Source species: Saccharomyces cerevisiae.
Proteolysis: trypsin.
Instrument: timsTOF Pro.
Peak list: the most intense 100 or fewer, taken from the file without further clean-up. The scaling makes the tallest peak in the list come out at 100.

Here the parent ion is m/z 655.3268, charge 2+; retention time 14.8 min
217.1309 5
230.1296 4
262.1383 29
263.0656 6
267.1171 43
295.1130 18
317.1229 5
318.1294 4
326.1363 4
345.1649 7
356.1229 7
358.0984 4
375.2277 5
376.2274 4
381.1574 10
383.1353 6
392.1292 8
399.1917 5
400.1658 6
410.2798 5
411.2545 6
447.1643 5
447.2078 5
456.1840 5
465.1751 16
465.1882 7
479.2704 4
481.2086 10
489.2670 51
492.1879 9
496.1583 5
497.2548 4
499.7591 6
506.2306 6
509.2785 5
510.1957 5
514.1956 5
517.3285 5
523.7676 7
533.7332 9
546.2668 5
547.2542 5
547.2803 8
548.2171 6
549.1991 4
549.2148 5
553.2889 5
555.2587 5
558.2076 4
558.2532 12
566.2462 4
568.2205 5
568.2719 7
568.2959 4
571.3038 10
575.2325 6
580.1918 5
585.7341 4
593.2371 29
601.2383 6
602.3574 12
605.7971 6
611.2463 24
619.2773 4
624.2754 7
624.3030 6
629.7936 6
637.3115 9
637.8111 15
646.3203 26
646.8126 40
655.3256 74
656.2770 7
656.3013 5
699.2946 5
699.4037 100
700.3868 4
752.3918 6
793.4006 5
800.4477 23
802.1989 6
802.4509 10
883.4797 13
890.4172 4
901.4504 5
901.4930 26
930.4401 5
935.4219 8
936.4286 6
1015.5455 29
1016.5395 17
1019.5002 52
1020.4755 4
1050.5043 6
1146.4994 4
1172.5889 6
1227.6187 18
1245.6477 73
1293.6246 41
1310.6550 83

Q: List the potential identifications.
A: M[+15.9949]FNTTPINIDK (99%)

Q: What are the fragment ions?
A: y2 +DK 262.1383, y3 +I 375.2277, y4 +N 489.2670, y5 +I 602.3574, y6 +P 699.4037, y7 +T 800.4477, y8 +T 901.4930, y9 +N 1015.5455, b2 +M[+15.9949]F 295.1130, b4 +NT 510.1957, b5 +T 611.2463, b8 +PIN 935.4219, y8-H2O 883.4797, y9-NH3^2 499.7591, b3-NH3 392.1292, b4-H2O 492.1879, b5-CH4SO 547.2542, b5-H2O 593.2371, b10-NH3 1146.4994, a2 267.1171, a3 381.1574, parent-H2O^2 646.3203, parent-NH3^2 646.8126, parent^2 655.3256, b8 isotope 936.4286

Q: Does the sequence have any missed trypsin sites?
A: Zero.

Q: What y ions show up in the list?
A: y2, y3, y4, y5, y6, y7, y8 and y9.

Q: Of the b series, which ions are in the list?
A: b2, b4, b5 and b8.

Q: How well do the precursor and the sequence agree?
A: Error in ppm: +0.5 (calculated m/z 655.3265).